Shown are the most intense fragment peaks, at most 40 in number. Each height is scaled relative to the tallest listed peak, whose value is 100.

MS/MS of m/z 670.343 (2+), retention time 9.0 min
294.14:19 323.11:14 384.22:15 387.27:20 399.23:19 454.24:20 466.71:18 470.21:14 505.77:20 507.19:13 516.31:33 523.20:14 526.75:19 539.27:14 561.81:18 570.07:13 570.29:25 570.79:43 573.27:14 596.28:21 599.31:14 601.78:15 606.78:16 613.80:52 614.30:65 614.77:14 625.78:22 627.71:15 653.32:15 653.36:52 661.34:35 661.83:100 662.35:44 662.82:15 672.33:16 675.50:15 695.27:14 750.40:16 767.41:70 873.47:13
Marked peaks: y3 +VLR at 387.27, y4 +E at 516.31, y5 +H at 653.36, y6 +N at 767.41, y8²⁺ +DK at 505.77, y9²⁺ +E at 570.29, y10²⁺ +S at 613.80, b9²⁺ at 526.75, precursor-H2O²⁺ at 661.34, precursor-NH3²⁺ at 661.83, y10²⁺ isotope at 614.30
Proposed sequence: LSEDKNHEVLR (0.99)
Modifications: none
Formula: C56H94N18O20
Calculated monoisotopic mass: 1338.6892 Da
Share of listed intensity explained: 49%
Backbone bonds with an ion: 8 of 10
Specificity: one end was not made by the enzyme

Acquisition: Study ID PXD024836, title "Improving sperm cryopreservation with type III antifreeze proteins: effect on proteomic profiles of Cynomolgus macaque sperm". Sample conditions: organism: Macaca fascicularis; material: sperm. enzyme=trypsin. Recorded on timsTOF Pro.